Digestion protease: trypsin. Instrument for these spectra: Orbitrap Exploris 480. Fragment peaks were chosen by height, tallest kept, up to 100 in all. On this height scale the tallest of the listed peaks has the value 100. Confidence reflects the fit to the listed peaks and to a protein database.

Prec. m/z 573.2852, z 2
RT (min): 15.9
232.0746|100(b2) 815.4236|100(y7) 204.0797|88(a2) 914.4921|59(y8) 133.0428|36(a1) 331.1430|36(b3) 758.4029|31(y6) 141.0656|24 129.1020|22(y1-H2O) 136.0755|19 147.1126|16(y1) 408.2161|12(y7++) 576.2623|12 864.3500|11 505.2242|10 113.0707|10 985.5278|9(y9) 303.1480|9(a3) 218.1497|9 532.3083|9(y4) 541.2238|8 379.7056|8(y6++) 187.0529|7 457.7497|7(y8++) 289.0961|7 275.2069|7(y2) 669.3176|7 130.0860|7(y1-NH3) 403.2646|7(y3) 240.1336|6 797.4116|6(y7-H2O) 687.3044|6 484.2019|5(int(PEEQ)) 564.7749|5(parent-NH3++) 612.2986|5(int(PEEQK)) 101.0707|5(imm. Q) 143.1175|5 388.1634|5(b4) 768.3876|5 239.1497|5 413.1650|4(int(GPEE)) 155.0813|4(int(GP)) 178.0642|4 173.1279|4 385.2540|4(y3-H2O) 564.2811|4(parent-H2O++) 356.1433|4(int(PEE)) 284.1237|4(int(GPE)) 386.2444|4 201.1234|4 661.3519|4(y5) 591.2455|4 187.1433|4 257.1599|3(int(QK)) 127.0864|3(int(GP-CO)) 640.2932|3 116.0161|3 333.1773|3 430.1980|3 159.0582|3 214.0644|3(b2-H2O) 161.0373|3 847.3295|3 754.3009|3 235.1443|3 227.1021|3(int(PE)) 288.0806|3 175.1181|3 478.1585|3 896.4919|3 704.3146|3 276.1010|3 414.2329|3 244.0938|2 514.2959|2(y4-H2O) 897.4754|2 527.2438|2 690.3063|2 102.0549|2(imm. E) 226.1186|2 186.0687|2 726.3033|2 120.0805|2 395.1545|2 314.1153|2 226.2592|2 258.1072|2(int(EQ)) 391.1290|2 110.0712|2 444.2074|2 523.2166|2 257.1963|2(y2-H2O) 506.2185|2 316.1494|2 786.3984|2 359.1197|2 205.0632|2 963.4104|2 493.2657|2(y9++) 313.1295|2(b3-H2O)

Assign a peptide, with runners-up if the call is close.
C[Carbamidomethyl]AVGPEEQKK 99%